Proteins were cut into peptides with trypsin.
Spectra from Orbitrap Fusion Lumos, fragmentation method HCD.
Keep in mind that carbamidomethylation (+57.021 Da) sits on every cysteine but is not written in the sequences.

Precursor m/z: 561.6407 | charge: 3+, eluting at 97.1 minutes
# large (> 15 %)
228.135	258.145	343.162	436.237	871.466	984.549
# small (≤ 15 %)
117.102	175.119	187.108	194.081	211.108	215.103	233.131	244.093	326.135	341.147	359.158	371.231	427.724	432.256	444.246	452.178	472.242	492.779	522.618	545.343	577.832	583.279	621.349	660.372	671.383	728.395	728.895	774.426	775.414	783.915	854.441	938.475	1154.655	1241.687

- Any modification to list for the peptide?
  No modifications to list.

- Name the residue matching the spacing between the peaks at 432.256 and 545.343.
  The interval measures 113.087 and matches leucine or isoleucine (L/I), residue mass 113.084.

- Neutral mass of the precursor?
  The m/z less the proton mass (1.00728), all multiplied by 3, is 1681.900 Da.

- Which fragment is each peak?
  175.119 [y1]; 187.108 [internal-VS]; 211.108 [b2-NH3]; 215.103 [internal-DV]; 228.135 [b2]; 244.093 [internal-QD]; 258.145 [internal-KE]; 326.135 [b3-NH3]; 343.162 [b3]; 359.158 [internal-DVSG]; 371.231 [internal-LKE]; 427.724 [y7-NH3^2+]; 432.256 [y3]; 436.237 [y7^2+]; 492.779 [y8^2+]; 545.343 [y4]; 577.832 [y10^2+]; 621.349 [y11^2+]; 660.372 [y5]; 728.395 [y13^2+]; 728.895 [y13^2+ isotope]; 783.915 [y14-NH3^2+]; 854.441 [y7-NH3]; 871.466 [y7]; 984.549 [y8]; 1154.655 [y10]; 1241.687 [y11]

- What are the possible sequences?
  VQDVSGLLPNDLKER - 99%

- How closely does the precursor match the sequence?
  Error +0.2 ppm vs. calculated m/z 561.6406.

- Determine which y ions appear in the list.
  y1, y3, y4, y5, y7, y8, y10, y11 and y13.

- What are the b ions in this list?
  b2 and b3.

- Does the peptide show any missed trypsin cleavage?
  Yes, 1: after K13.